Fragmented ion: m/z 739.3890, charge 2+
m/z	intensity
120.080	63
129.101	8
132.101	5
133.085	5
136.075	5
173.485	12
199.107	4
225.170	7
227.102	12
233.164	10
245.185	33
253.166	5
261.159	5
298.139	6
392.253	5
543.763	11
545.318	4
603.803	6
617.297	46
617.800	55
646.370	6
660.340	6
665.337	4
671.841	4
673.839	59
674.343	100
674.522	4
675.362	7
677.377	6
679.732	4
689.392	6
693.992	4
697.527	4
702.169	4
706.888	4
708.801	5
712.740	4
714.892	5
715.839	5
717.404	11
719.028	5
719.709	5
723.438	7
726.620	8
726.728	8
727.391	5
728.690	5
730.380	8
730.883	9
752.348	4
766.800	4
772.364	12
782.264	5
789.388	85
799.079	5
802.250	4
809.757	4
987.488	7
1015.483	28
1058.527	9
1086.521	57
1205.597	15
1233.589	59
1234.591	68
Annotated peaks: y1 +L 132.10, y2 +L 245.19, y3 +F 392.25, y6 +PEA 689.39, b4 545.32, b6 +ED 789.39, b8 +PE 1015.48, b9 +A 1086.52, b9++ 543.76, b10 +F 1233.59, b10++ 617.30, b11++ +L 673.84, b2-NH3 253.17, b6-NH3 772.36, a8 987.49, a9 1058.53, a10 1205.60, precursor-H2O++ 730.38, int(PE-CO) 199.11, int(PE) 227.10, int(LF-CO) 233.16, int(LF) 261.16, int(PEA) 298.14, imm. F 120.08, b10++ 13C 617.80, precursor-H2O++ 13C 730.88, b10 13C 1234.59
Top candidate: RLFQEDPEAFLL
Assignment confidence: high, 99%
Could also be: none in contention
Modifications: none; Formula: C69H104N16O20; Calculated mass: 1476.7613 Da; Matched intensity: 70%; Organism: Homo sapiens; Observed mass: 1476.763 Da

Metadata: Taxonomy: Homo sapiens. Sample details: run type: fraction series; strain: SK-N-MC expressing HLA-A*02:01; material: cells; health: Ewing sarcoma; treatment: interferon gamma; dose: 100 IU/mL; time: 24 h; extract: HLA class I peptides (bb7.2 immunoprecipitation); fraction: 1. Was there a digestion step? No, the peptides were measured without protease treatment. MS/MS on Orbitrap Fusion, fragmentation by HCD.